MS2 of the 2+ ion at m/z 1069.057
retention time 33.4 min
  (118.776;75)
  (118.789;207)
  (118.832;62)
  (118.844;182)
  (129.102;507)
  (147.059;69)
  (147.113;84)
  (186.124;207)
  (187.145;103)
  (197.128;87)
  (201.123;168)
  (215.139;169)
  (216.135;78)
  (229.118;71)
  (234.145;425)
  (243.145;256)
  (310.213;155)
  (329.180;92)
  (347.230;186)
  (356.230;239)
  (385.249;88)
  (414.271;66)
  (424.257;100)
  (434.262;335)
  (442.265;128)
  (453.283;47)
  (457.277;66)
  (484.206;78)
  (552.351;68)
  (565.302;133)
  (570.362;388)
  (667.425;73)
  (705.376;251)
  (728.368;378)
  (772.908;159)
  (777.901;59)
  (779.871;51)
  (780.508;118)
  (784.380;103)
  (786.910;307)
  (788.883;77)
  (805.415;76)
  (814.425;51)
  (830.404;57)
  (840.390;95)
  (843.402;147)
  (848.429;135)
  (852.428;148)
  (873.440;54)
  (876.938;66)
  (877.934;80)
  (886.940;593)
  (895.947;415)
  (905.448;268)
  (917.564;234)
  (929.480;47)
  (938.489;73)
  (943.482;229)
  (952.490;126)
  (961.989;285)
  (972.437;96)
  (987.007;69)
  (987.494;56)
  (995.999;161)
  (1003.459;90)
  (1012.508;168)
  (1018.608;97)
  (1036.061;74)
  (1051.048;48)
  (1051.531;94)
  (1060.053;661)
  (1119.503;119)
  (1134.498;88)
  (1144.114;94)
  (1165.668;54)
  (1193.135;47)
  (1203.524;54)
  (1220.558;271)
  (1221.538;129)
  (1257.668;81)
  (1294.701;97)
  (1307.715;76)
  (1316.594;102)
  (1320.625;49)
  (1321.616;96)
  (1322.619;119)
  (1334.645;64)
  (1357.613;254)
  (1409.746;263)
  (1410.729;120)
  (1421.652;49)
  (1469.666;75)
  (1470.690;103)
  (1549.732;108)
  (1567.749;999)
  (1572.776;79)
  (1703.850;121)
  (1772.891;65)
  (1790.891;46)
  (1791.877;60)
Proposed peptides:
#1 LTLGGKPLHTFEDYMSISK (confident, 99%)
Formula: C97H153N23O29S
Theoretical neutral mass: 2136.0925 Da
Bonds covered: 18 of 18
Protein: Ferritin Dps family protein (Celly_2509, F0RI45)
Position in protein: 72-90
Observed mass: 2136.099 Da
Termini: one end was not made by the enzyme
Stretches of unproven order: none
What each peak is: [(129.102, "y1-H2O+"), (147.113, "y1+"), (186.124, "int GK"), (187.145, "a2+"), (197.128, "b2-H2O+"), (201.123, "int SI"), (215.139, "b2+"), (216.135, "y2-H2O+"), (234.145, "y2+"), (243.145, "int GGK"), (310.213, "b3-H2O+"), (329.180, "int TLGG"), (347.230, "y3+"), (356.230, "int LGGK"), (385.249, "b4+"), (414.271, "a5+"), (424.257, "b5-H2O+"), (434.262, "y4+"), (442.265, "b5+"), (552.351, "b6-H2O+"), (565.302, "y5+"), (570.362, "b6+"), (705.376, "b13++"), (728.368, "y6+"), (777.901, "b14-H2O++"), (780.508, "b8+"), (784.380, "y13++"), (786.910, "b14++"), (843.402, "y7+"), (848.429, "y14++"), (852.428, "b15++"), (876.938, "y15++"), (886.940, "b16-H2O++"), (895.947, "b16++"), (905.448, "y16++"), (917.564, "b9+"), (943.482, "b17-H2O++"), (952.490, "b17++"), (961.989, "y17++"), (972.437, "y8+"), (987.007, "b18-H2O++"), (987.494, "b18-NH3++"), (995.999, "b18++"), (1012.508, "y18++"), (1018.608, "b10+"), (1060.053, "p-H2O++"), (1119.503, "y9+"), (1165.668, "b11+"), (1203.524, "y10-NH3+"), (1220.558, "y10+"), (1357.613, "y11+"), (1409.746, "b13+"), (1470.690, "y12+"), (1549.732, "y13-H2O+"), (1567.749, "y13+"), (1703.850, "b15+"), (1772.891, "b16-H2O+"), (1790.891, "b16+"), (1791.877, "y16-H2O+")]

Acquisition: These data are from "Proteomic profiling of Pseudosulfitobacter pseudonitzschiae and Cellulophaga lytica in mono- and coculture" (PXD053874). Species listed for the study: Cellulophaga lytica and Pseudosulfitobacter pseudonitzschiae. Cells harvested from RMAR agar plates, lysed in SDS/DTT buffer by sonication, digested using protein aggregation capture on microparticles; nano-LC (nLC1000) Orbitrap Exploris 480 data-dependent MS/MS, label-free quantification with MaxQuant. The sample: material: cells from agar colonies; medium: RMAR agar (1.2% agar). Protease: trypsin. Note that the data were acquired on Orbitrap Exploris 480 with HCD fragmentation.